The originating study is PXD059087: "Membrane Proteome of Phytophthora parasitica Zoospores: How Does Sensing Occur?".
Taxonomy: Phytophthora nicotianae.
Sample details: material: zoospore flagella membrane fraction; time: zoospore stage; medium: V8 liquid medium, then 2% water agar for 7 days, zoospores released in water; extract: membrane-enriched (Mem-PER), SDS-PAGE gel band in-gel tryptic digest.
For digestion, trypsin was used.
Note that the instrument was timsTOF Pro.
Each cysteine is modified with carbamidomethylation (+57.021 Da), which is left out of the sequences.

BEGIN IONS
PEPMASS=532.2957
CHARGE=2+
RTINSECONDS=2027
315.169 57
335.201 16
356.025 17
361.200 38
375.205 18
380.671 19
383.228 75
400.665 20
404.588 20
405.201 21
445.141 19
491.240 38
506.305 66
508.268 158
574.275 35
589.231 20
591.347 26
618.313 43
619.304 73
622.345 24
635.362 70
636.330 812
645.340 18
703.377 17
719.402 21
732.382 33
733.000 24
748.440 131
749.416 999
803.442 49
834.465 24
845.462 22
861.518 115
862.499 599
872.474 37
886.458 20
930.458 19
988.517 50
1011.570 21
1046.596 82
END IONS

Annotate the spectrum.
{"y2": 361.20, "y3": 508.27, "y4": 636.33, "y5": 749.42, "y5²⁺": 375.21, "y6": 862.50, "b3": 315.17, "b6": 703.38, "y3-NH3": 491.24, "y4-NH3": 619.30, "y5-NH3": 732.38, "y6-NH3": 845.46}

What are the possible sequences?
{"SNLLQFWR": "90%"}

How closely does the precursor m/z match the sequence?
Since the calculated m/z is 532.2878, the error works out to +14.8 ppm.